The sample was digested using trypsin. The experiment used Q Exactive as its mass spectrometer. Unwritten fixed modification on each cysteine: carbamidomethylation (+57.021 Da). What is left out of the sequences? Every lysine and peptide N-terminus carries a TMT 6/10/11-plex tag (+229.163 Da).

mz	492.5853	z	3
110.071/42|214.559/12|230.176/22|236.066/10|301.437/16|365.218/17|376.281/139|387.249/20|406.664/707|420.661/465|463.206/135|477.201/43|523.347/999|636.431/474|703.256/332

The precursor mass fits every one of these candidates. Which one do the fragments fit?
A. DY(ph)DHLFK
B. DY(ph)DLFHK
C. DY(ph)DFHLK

Choose A, DY(ph)DHLFK.

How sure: 0.95
Annotation: 376.281: y1 +K | 523.347: y2 +F | 636.431: y3 +L | 387.249: y4++ +H | 703.256: b3 +DY(ph)D | 420.661: b4++ +H | 477.201: b5++ +L | 110.071: Imm-H